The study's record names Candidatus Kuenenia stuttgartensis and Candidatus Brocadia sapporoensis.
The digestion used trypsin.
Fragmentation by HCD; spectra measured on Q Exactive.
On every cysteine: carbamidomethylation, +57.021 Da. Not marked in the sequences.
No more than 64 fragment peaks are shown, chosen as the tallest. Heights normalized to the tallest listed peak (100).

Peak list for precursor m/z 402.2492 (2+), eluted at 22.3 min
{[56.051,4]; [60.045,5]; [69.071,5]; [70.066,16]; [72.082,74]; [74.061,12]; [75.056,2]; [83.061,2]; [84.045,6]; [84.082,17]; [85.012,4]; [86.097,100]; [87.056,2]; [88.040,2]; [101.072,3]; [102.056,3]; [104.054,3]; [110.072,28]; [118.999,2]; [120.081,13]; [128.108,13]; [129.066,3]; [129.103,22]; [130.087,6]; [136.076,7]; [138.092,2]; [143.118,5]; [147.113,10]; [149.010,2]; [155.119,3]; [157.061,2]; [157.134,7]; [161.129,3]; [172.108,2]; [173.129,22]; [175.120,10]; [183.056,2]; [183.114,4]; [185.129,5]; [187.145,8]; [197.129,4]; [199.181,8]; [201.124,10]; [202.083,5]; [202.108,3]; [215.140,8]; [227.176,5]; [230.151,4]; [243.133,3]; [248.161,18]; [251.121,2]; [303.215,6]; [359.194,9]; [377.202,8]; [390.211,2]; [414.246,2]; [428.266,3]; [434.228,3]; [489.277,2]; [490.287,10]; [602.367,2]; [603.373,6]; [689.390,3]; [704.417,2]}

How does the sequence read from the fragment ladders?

Precursor m/z 402.2492, charge 2+, neutral mass 802.484 Da.

Here is the y series, read from the C-terminus and starting from water plus a proton (19.018):
y1 147.113: +128.095 = K
y2 248.161: +101.048 = T
y3 377.202: +129.041 = E
y4 490.287: +113.085 = L/I
y5 603.373: +113.086 = L/I
y6 704.417: +101.044 = T
Final y -> MH+: 99.07 = V

The peptide matched here is VTIIETK; its mass is calculated as 802.480 Da. These steps cannot tell L from I.

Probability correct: 99%
Identified fragments:
* 86.097 = imm L/I
* 72.082 = imm V
* 129.103 = y(1)-H2O
* 173.129 = a(2)
* 248.161 = y(2)
* 84.082 = imm K-NH3
* 74.061 = imm T
* 490.287 = y(4)
* 147.113 = y(1)
* 201.124 = b(2)
* 359.194 = y(3)-H2O
* 199.181 = internal II-CO
* 215.140 = internal TI
* 187.145 = internal TI-CO
* 377.202 = y(3)
* 130.087 = y(1)-NH3
* 84.045 = imm E-H2O
* 603.373 = y(5)
* 227.176 = internal II
* 183.114 = b(2)-H2O
* 197.129 = internal TI-H2O
* 230.151 = y(2)-H2O
* 243.133 = internal IE
* 102.056 = imm E
* 704.417 = y(6)